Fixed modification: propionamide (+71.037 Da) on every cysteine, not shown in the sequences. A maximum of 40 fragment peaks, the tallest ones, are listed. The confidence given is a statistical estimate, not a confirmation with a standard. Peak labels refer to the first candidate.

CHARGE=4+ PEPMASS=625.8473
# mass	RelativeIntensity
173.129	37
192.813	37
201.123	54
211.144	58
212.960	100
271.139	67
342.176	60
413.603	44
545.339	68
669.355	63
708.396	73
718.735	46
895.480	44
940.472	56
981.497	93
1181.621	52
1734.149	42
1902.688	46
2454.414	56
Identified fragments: y9 = 981.497; y6 = 708.396; y5 = 545.339; b3 = 271.139; b7 = 669.355; b4 = 342.176; PL internal = 211.144; IS internal = 201.123; y11 = 1181.621; IS-28 internal = 173.129
Shortlist: {"NGVAIVDIVDPLISLSGEYSIIGR": "90%"}
Calculated monoisotopic mass: 2499.3585 Da
Error: +0.7 ppm
Backbone bonds with an ion: 7 of 23
Precursor neutral mass: 2499.360 Da
Order not shown by the fragments: N1-V3, I5-D7, I8-I13, S14-L15, S16-E18, S20-R24

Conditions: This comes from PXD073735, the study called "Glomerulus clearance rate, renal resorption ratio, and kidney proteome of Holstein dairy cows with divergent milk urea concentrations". Organism: Bos taurus. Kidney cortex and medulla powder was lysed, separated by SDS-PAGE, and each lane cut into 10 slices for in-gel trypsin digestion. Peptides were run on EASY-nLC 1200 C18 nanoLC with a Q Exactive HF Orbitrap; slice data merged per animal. The sample: strain: German Holstein; material: kidney cortex and medulla; medium: total mixed ration, 15% crude protein. Enzymatic digestion was performed using trypsin. The mass spectrometer used for acquisition was Q Exactive HF.